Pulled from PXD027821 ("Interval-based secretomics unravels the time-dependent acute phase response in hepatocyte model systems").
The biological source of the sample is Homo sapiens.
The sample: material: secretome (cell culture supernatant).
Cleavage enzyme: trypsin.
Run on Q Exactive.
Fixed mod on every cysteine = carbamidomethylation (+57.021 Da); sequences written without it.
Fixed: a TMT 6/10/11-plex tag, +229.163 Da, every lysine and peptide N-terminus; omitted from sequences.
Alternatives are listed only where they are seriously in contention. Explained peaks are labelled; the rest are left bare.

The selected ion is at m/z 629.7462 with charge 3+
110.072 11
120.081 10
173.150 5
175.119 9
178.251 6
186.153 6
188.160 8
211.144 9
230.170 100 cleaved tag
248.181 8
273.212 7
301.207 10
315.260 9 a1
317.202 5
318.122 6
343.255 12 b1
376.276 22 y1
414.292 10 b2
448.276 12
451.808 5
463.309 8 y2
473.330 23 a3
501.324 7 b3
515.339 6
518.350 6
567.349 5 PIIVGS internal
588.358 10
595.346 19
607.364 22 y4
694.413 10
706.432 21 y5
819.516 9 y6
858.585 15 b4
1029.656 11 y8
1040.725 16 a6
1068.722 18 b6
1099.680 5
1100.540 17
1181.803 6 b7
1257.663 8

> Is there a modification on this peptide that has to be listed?
Nope.

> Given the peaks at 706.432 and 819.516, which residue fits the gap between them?
Spacing 113.084 -> leucine or isoleucine (L/I), residue mass 113.084.

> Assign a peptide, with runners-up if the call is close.
IASKPIIVGSSK
P(correct): 0.99

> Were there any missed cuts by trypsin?
No.

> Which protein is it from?
Phosphatidylinositol-3,5-bisphosphate 3-phosphatase MTMR6 (MTMR6, Q9Y217), residues 168 to 179.

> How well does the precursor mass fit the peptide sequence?
theoretical_mz=629.7464; error=-0.3 ppm.

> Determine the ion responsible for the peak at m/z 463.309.
The peak at m/z 463.309 is y2: the last 2 residues (SK), charge 1+.